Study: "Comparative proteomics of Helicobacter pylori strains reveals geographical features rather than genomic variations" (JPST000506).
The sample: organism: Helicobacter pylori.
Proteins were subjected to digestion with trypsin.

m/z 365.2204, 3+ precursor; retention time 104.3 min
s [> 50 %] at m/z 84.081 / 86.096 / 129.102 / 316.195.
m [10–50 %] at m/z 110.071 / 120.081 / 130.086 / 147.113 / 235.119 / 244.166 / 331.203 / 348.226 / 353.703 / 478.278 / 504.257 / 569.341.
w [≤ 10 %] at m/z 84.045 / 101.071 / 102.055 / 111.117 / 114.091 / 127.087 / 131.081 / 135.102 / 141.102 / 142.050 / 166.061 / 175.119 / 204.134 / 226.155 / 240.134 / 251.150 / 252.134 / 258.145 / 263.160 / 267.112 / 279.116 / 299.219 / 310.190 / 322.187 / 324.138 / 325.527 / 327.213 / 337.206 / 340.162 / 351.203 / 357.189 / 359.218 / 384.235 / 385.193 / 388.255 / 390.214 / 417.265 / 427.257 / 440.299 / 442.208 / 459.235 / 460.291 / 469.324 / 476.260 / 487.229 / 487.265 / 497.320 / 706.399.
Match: (cam)-RILEHIQK
How sure: 0.40
Other possibilities: -
Peak labels: y_1 147.113, y_3 388.255, y_4++ 263.160, b_2 327.213, b_3 440.299, b_4 569.341, b_5 706.399, b_5++ 353.703, y_1-H2O 129.102, y_1-NH3 130.086, y_2-NH3 258.145, b_2-NH3 310.190, a_2 299.219, precursor-H2O+++ 359.218, immonium E-H2O 84.045, immonium K-NH3 84.081, immonium L/I 86.096, immonium Q 101.071, immonium E 102.055, immonium H 110.071